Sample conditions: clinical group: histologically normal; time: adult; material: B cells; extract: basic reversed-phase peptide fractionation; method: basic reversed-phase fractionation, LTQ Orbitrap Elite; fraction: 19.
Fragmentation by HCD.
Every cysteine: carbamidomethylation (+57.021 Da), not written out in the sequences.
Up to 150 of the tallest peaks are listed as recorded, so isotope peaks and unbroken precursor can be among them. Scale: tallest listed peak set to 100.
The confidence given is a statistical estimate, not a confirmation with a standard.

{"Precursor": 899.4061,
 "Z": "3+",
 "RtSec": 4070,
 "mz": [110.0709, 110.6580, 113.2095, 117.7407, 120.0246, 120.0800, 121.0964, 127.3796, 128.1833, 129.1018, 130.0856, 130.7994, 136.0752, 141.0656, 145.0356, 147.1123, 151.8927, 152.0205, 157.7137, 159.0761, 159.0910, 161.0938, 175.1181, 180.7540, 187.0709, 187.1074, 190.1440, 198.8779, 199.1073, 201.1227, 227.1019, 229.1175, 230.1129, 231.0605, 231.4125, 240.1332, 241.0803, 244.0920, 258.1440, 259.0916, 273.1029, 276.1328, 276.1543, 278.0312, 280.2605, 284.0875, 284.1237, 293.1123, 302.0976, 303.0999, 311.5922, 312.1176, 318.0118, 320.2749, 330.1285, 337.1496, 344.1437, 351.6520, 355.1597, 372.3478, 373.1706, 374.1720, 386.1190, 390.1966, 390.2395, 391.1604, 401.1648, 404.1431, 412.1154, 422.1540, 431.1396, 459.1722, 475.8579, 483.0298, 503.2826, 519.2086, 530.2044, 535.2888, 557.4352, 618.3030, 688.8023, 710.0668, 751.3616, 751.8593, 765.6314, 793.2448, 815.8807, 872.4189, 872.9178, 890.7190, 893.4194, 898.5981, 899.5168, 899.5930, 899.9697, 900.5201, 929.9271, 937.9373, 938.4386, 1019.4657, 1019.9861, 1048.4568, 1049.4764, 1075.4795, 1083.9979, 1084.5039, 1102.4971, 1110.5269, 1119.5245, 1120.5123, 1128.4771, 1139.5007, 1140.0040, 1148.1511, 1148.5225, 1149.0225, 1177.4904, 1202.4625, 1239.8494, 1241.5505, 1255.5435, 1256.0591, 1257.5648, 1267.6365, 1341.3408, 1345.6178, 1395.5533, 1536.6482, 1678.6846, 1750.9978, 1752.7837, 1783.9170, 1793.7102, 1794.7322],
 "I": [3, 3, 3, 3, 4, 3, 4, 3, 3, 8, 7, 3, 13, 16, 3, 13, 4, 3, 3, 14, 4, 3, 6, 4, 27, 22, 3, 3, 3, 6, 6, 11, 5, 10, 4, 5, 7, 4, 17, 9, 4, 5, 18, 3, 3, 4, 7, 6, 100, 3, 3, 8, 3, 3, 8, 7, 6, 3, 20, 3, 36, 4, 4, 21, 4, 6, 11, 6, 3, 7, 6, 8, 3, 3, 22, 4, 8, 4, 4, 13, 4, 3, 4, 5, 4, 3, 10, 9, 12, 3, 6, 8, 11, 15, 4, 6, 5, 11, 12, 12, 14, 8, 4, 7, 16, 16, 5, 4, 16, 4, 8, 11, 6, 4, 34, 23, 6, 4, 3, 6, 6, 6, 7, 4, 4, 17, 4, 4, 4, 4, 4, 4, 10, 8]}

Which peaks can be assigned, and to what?
147.1123  y1 +K
276.1543  y2 +E
390.1966  y3 +N
503.2826  y4 +L
618.3030  y5 +D
893.4194  y7 +FQ
1119.5245  y9 +PE
1345.6178  y11 +PE
751.3616  y12²⁺ +R
815.8807  y13²⁺ +E
872.4189  y14²⁺ +I
937.9373  y15²⁺ +M
1019.4657  y16²⁺ +Y
1083.9979  y17²⁺ +E
1148.5225  y18²⁺ +E
1255.5435  y20²⁺ +DV
187.0709  b2 +AD
302.0976  b3 +D
401.1648  b4 +V
530.2044  b5 +E
129.1018  y1-H2O
130.0856  y1-NH3
258.1440  y2-H2O
373.1706  y3-NH3
1102.4971  y9-NH3
1075.4795  y17-NH3²⁺
1139.5007  y18-H2O²⁺
284.0875  b3-H2O
1177.4904  b10-H2O
159.0761  a2
199.1073  int(PE-CO)
201.1227  int(VE-CO)
227.1019  int(PE)
229.1175  int(VE)
231.0605  int(DD)
241.0803  int(EE-H2O)
244.0920  int(QD)
259.0916  int(EE)
276.1328  int(FQ)
293.1123  int(EY)
330.1285  int(DDV)
344.1437  int(DVE)
374.1720  int(MIE)
391.1604  int(FQD)
404.1431  int(EEY-H2O)
422.1540  int(EEY)
459.1722  int(DDVE)
120.0800  imm F
136.0752  imm Y
303.0999  b3 iso1
751.8593  y12²⁺ iso1
872.9178  y14²⁺ iso1
938.4386  y15²⁺ iso1
1084.5039  y17²⁺ iso1
1140.0040  y18-H2O²⁺ iso1
1149.0225  y18²⁺ iso1

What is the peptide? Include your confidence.
  ADDVEEYMIERPEPEFQDLNEK, almost certain

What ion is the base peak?
m/z 302.0976 is assigned as b3, that is, the first 3 residues (ADD), charge 1+.

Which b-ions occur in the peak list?
b2, b3, b4 and b5.